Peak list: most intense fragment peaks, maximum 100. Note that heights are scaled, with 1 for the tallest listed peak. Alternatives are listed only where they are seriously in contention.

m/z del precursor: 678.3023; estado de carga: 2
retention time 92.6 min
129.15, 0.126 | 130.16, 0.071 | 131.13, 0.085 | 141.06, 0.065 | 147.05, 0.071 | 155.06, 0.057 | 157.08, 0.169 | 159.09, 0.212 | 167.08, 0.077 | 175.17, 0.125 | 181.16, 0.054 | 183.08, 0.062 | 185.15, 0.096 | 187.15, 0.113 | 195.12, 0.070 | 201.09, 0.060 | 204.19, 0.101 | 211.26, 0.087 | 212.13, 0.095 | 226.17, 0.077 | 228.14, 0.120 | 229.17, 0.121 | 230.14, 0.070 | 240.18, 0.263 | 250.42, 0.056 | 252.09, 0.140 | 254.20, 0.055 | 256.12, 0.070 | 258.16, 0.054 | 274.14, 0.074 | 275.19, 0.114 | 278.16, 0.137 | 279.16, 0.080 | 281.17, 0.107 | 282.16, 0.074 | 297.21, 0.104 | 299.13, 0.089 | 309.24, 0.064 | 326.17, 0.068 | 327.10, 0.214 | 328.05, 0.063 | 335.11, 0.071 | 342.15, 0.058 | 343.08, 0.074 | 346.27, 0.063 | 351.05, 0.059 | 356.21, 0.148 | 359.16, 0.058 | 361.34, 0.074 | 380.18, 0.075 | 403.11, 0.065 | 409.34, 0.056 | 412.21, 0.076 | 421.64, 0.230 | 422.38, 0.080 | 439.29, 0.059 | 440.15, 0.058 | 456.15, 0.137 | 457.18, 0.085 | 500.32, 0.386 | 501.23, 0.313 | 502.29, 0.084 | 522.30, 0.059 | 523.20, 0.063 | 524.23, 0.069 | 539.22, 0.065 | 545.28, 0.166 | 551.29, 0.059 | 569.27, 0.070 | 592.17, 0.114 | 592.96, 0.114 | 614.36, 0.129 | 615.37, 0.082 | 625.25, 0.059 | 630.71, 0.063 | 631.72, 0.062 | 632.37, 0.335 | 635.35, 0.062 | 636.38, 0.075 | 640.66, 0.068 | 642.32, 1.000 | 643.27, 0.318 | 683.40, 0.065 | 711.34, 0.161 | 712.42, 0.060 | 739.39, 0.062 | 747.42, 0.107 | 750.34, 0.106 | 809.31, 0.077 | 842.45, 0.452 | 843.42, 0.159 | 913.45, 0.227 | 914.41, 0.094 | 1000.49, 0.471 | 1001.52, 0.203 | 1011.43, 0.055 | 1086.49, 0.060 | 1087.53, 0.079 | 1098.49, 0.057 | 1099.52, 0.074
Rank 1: ASVSAMS(+79.97)PPLC(+57.02)R
Confidence in the match: almost certain, 99%
PTMs: phosphorylation on S7 and carbamidomethylation on C11; Formula: C52H91N16O20PS2; Theoretical neutral mass: 1354.5775 Da; Error: +9.3 ppm; Matched intensity: 42%; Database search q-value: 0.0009; Protein's organism: Saccharomyces cerevisiae; Measured neutral mass: 1354.590 Da
Interpreted peaks: a2 at 131.13, b2-18 at 141.06, y1-18 at 157.08, b2 at 159.09, y1 at 175.17, b3-18 at 240.18, b3 at 258.16, b4-18 at 327.10, y2 at 335.11, y6-98^2+ at 356.21, y4 at 545.28, y5-17 at 625.25, y5 at 642.32, y5 isotope at 643.27, y6-98 at 711.34, y6-98 isotope at 712.42, y6 at 809.31, y7-98 at 842.45, y7-98 isotope at 843.42, y8-98 at 913.45, y8-98 isotope at 914.41, y9-98 at 1000.49, y9-98 isotope at 1001.52, y8 at 1011.43, y9 at 1098.49, y10-98 at 1099.52

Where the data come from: The origin of the sample is Saccharomyces cerevisiae. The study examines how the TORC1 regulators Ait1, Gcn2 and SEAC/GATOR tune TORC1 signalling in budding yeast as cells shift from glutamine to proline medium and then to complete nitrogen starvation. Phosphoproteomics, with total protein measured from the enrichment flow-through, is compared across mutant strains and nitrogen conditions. Digestion of the proteins employed trypsin. The measurements were made on Orbitrap Fusion Lumos. Fragment tolerance: 0.5 m/z.